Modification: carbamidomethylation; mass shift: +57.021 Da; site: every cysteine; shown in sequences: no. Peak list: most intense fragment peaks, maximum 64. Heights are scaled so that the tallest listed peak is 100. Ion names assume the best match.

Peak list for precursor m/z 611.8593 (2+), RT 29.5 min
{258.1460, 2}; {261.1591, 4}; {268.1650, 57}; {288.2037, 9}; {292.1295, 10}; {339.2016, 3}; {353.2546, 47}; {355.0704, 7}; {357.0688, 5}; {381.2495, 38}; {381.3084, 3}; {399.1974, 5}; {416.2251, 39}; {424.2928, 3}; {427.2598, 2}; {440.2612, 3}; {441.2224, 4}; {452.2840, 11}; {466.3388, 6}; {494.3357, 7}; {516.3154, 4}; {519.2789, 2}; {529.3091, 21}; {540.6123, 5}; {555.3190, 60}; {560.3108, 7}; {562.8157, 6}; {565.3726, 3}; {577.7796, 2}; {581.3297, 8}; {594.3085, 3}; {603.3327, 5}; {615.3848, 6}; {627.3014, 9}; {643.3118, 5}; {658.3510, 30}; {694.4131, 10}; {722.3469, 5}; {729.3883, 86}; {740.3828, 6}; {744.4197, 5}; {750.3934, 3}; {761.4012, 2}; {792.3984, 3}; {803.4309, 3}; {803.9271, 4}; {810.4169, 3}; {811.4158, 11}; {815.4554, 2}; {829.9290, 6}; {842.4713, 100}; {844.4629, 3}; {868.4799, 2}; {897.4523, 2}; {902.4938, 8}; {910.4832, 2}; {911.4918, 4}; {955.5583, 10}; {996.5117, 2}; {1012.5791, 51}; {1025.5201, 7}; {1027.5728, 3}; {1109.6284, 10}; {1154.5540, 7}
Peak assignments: y4 (416.2251), y5 (529.3091), y6 (658.3510), y7 (729.3883), y8 (842.4713), y9 (955.5583), y10 (1012.5791), y11 (1109.6284), y11^2+ (555.3190), b3 (268.1650), b4 (381.2495), b5 (494.3357), b6 (565.3726), b7 (694.4131), y4-NH3 (399.1974), a4 (353.2546), a5 (466.3388), int. PGILA (452.2840), int. PGILAE (581.3297)
Peptide: LPGILAEIPGSR [99%]
Modified residues: none; Error: -3.3 ppm; Explained intensity: 75%; Bond coverage: 8 of 11; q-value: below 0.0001
Probable co-eluting peptide: GYAVSAMEDVALWHER (3+, m/z 611.96): b3 (292.1295), y3 (441.2224), y4 (627.3014), y5 (740.3828), y6 (811.4158), y7 (910.4832), y8 (1025.5201), y9 (1154.5540)

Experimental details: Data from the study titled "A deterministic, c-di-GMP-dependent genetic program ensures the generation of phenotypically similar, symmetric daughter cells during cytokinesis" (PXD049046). Organism(s): Myxococcus xanthus. Recorded for this sample: material: cells; treatment: biotin 100 µM and cephalexin 35 µg/ml; time: 4 h; medium: 1% CTT liquid medium; extract: streptavidin enrichment of biotinylated proteins, on-bead tryptic digest. enzyme=trypsin. Peptides were fragmented with HCD and the spectra were recorded on Orbitrap Exploris 480.